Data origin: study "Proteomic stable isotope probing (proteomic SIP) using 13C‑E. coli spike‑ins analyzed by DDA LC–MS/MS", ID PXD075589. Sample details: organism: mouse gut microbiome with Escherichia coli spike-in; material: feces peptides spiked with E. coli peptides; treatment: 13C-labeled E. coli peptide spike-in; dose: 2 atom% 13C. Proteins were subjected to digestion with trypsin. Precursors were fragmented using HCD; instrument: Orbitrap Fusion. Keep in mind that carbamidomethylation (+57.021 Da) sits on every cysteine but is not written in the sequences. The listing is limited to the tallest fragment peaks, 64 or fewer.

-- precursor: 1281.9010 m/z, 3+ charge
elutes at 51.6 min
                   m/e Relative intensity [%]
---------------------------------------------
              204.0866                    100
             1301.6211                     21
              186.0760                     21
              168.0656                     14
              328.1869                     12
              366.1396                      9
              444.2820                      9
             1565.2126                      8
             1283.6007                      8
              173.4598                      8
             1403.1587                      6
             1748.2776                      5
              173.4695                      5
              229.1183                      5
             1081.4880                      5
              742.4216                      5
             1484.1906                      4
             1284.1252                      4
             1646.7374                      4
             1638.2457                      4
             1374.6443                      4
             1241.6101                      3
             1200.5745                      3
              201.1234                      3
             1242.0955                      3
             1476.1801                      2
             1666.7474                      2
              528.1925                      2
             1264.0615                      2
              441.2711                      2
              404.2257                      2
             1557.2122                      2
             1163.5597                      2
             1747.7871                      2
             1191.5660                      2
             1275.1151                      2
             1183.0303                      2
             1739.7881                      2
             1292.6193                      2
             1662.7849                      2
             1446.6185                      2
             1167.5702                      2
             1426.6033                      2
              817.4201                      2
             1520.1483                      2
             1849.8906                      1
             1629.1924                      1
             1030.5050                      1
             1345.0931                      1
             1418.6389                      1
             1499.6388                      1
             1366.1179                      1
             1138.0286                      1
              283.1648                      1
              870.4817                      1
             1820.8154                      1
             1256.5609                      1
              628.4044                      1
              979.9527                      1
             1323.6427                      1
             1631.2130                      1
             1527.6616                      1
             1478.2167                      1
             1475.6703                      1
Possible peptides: {"DLVIPGWN(+1444.53)SSYHCQPQITQR": "high, 90%"}
PTMs: an N-glycan of composition HexNAc4Hex3Fuc1 on N8
Calculated mass: 3842.6827 Da
Mass error: -0.4 ppm
Neutral mass: 3842.681 Da
Residues whose order the peaks leave open: D1-L2, P5-Y11, P15-I17, T18-R20
Assigned peaks:
- HexNAc-2H2O, 168.07
- HexNAc-H2O, 186.08
- a2, 201.12
- HexNAc, 204.09
- b2, 229.12
- b3, 328.19
- HexHexNAc, 366.14
- y3, 404.23
- b4, 441.27
- Hex2HexNAc, 528.19
- y6, 742.42
- y7, 870.48
- y16^2, 979.95
- y8, 1030.51
- y9, 1167.57
- Y1^2, 1301.62
- Y1+Fuc^2, 1374.64
- Y2^2, 1403.16
- Y2+Fuc^2, 1476.18
- Y3^2, 1484.19
- Y4^2, 1565.21